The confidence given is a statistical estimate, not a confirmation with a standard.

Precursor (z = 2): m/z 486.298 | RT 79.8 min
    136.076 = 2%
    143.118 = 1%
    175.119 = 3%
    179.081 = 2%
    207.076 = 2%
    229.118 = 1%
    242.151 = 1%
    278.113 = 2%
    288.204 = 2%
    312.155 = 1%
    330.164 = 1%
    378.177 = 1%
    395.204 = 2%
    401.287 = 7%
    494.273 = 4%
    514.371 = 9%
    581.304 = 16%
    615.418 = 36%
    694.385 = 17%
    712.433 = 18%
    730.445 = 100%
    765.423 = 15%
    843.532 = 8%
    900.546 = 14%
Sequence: AGIDTLLIR
Match confidence: 0.99
Lower-ranked matches: none
Modifications: none
Monoisotopic mass: 970.5811 Da
Explained intensity: 76%
Bond coverage: 8 of 8
Protein: Basement membrane-specific heparan sulfate proteoglycan core protein (HSPG2, P98160)
Location: 1082-1090
Organism: Homo sapiens
Measured neutral mass: 970.581 Da
Order not shown by the fragments: none
Identified fragments:
  730.445 y6
  615.418 y5
  712.433 y6-H2O
  900.546 y8
  514.371 y4
  843.532 y7
  401.287 y3
  175.119 y1
  288.204 y2
  312.155 internal-IDT-H2O
  242.151 b3
  330.164 internal-IDT
  229.118 internal-ID

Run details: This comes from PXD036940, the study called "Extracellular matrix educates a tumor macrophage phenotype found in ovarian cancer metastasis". The biological material was derived from Homo sapiens. Experimental condition: clinical group: ovarian cancer metastasis; extract: ECM enrichment, urea solubilization, trypsin digest. Protease for the digest: trypsin. Data were collected on Q Exactive.